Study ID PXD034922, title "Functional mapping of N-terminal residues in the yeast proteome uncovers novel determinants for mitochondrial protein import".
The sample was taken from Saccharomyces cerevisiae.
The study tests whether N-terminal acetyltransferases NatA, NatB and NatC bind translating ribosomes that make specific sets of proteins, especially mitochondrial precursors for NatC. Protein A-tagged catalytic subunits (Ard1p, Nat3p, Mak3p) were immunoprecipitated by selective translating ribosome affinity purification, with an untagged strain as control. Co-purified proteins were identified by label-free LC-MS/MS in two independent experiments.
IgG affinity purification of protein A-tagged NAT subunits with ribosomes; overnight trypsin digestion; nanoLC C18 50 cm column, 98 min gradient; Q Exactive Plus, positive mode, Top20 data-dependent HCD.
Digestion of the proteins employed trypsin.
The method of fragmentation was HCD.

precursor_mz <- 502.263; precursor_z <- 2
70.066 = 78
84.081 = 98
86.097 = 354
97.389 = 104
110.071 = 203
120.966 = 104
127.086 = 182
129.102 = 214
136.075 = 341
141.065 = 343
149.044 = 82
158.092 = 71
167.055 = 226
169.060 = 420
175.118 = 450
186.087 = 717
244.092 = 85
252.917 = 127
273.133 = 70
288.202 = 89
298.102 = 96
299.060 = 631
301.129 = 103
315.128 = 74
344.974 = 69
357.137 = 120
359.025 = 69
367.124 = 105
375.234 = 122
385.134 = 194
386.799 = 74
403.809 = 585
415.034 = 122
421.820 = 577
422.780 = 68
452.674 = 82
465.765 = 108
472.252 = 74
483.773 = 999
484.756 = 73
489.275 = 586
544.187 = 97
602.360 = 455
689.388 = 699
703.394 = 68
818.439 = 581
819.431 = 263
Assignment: ANESLNSLR (almost certain)
Modified residues: none | Molecular formula: C40H70N14O16 | Monoisotopic mass: 1002.5094 Da | Explained intensity: 44% | Backbone bonds with an ion: 7 of 8 | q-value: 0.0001 | From protein: Protein SCP160 (SCP160, P06105) | Location: 545-553 | Neutral mass: 1002.511 Da | Order taken from the database: A1-N2
Peak assignments: [(175.118, "y1"), (288.202, "y2"), (375.234, "y3"), (489.275, "y4"), (602.360, "y5"), (689.388, "y6"), (818.439, "y7"), (186.087, "b2"), (315.128, "b3"), (472.252, "y4-NH3"), (169.060, "b2-NH3"), (298.102, "b3-NH3"), (385.134, "b4-NH3"), (158.092, "a2"), (244.092, "int NE"), (86.097, "imm L/I")]